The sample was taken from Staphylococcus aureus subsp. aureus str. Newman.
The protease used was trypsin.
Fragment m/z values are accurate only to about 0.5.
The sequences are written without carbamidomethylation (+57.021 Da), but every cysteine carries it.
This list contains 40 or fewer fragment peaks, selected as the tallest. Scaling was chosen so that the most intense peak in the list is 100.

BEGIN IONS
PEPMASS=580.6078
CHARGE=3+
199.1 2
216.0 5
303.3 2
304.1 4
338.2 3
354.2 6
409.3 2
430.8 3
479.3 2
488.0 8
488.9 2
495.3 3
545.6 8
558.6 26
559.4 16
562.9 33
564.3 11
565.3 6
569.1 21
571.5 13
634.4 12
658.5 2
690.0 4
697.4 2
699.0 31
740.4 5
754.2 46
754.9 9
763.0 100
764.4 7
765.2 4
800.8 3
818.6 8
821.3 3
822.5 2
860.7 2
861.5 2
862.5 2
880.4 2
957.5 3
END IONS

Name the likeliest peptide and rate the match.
{"SQQEDYESDILEKR": "high"}

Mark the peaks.
m/z 216.0: b(2)+
m/z 303.3: y(2)+
m/z 430.8: y(7)++
m/z 495.3: y(8)++
m/z 634.4: y(10)++
m/z 658.5: y(5)+
m/z 690.0: y(11)-H2O++
m/z 699.0: y(11)++
m/z 763.0: y(12)++
m/z 880.4: b(7)+

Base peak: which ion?
The peak at m/z 763.0 belongs to y(12)++, i.e. the last 12 residues (QEDYESDILEKR), charge 2+.

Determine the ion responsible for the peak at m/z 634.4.
The peak at m/z 634.4 is the ion y(10)++, which here means the last 10 residues (DYESDILEKR), charge 2+.